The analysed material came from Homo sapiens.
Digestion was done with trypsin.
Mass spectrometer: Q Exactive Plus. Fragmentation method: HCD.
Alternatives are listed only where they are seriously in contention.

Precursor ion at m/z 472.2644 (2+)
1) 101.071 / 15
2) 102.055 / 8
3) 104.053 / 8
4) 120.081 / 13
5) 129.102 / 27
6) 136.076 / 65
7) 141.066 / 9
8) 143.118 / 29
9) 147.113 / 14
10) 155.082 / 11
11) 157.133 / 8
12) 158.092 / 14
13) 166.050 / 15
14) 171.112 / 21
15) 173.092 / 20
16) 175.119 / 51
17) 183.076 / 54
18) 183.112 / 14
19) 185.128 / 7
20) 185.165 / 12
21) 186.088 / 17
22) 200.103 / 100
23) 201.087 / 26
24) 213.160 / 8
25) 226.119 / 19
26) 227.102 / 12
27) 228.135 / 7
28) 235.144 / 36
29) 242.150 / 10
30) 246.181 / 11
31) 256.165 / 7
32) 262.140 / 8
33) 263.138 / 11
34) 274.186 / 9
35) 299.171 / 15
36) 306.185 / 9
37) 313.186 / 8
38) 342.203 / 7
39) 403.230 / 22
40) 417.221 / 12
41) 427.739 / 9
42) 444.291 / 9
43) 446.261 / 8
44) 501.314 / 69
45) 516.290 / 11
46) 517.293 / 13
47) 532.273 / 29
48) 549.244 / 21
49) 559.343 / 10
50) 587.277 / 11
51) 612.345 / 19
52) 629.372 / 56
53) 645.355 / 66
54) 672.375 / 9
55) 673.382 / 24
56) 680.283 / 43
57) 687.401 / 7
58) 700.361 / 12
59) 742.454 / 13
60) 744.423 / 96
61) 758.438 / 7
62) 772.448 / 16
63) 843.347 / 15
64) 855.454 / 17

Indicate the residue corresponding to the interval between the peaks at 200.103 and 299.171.
It works out to 99.068, which fits valine (V) (residue mass 99.068).

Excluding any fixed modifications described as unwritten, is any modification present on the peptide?
No, none to report.

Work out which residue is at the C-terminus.
Arginine, i.e. R.

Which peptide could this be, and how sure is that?
* AQVLEVER	99%

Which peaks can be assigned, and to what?
immonium Q 101.071
immonium E 102.055
y1-NH3 158.092
y1 175.119
b2-NH3 183.076
b2 200.103
b3 299.171
VLE internal 342.203
y3 403.230
y7-H2O^2 427.739
y4 532.273
y5 645.355
y6 744.423
y7-NH3 855.454

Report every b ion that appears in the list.
b2 and b3.